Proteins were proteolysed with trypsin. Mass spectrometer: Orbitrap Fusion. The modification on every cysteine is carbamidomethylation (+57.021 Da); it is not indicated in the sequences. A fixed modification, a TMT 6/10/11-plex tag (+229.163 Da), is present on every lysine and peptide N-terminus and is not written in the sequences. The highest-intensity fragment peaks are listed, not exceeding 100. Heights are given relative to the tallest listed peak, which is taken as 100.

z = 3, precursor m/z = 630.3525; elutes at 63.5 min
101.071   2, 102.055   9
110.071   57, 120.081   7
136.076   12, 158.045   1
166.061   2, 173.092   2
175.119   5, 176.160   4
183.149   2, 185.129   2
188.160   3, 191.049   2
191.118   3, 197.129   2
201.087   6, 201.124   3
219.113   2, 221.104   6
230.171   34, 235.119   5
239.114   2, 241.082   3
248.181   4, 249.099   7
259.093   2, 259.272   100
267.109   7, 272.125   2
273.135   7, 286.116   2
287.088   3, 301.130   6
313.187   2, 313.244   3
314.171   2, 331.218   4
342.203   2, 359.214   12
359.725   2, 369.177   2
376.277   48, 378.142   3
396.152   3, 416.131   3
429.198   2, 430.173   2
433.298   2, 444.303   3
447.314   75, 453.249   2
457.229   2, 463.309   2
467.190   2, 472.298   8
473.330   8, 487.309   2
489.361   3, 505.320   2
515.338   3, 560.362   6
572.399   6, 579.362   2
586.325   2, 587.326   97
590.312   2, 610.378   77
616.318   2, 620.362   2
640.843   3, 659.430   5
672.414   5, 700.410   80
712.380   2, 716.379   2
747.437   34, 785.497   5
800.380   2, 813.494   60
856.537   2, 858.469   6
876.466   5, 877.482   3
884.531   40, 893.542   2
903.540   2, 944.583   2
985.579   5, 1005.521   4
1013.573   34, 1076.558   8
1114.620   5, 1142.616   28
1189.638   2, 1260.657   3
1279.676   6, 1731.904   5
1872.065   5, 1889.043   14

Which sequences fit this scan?
EIDILAEEHYAK (firm, 99%)

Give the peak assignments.
y1 (376.277) | y2 (447.314) | y3 (610.378) | y4 (747.437) | y6 (1005.521) | y7 (1076.558) | y8 (1189.638) | b1 (359.214) | b2 (472.298) | b3 (587.326) | b4 (700.410) | b5 (813.494) | b6 (884.531) | b7 (1013.573) | b8 (1142.616) | b9 (1279.676) | y5-H2O (858.469) | y8-H2O++ (586.325) | a1 (331.218) | a2 (444.303) | a4 (672.414) | a5 (785.497) | a6 (856.537) | a7 (985.579) | a8 (1114.620) | prec (1889.043) | int. AE-CO (173.092) | int. LA (185.129) | int. AE (201.087) | int. EH-CO (239.114) | int. EE-H2O (241.082) | int. EH-H2O (249.099) | int. EE (259.093) | int. EH (267.109) | int. HY-CO (273.135) | int. HY (301.130) | int. LAE (314.171) | int. IDI (342.203) | int. EEH-H2O (378.142) | int. EEH (396.152) | int. EHY (430.173) | int. AEEH (467.190) | imm(E) (102.055) | imm(H) (110.071) | imm(Y) (136.076) | whole tag (230.171)

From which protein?
4-hydroxy-3-methylbut-2-en-1-yl diphosphate synthase (flavodoxin) (ispG, P54482), residues 351 to 362.

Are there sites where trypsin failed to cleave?
No site was missed.

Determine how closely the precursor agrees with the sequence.
By calculation the m/z is 630.3522, which means an error of +0.5 ppm.